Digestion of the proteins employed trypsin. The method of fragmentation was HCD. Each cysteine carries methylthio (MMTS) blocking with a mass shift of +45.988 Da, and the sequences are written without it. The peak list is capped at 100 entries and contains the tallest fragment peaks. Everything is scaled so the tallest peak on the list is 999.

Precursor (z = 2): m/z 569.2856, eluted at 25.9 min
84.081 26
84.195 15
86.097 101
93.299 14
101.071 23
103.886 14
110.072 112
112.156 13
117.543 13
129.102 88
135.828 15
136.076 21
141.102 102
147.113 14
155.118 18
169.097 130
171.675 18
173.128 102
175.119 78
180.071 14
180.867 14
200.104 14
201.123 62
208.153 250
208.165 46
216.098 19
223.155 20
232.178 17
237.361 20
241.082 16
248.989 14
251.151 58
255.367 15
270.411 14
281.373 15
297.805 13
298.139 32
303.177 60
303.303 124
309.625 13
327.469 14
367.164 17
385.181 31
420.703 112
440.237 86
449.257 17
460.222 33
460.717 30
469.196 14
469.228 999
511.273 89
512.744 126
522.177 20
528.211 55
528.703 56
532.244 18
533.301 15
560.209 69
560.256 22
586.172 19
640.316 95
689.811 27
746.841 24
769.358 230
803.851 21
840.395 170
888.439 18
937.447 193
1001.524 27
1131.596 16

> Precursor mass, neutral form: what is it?
The value is 1136.557 Da, the product of (m/z − 1.00728) and 2.

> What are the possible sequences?
LSPAEEAHQR (99%)

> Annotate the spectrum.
{"immonium L/I": 86.097, "immonium Q": 101.071, "immonium H": 110.072, "internal PA-CO": 141.102, "internal PA": 169.097, "a2": 173.128, "y1": 175.119, "b2": 201.123, "internal PAE": 298.139, "y2": 303.177, "y6^2": 385.181, "y7^2": 420.703, "y3": 440.237, "y8-H2O^2": 460.222, "y8-NH3^2": 460.717, "y8^2": 469.228, "y4": 511.273, "y9^2": 512.744, "y5": 640.316, "y6": 769.358, "y7": 840.395, "y8": 937.447}

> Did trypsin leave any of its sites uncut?
None were missed.

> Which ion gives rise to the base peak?
m/z 469.228 is due to y8^2, that is, the last 8 residues (PAEEAHQR), charge 2+.

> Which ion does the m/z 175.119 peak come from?
m/z 175.119 represents y1, namely the last residue (R), charge 1+.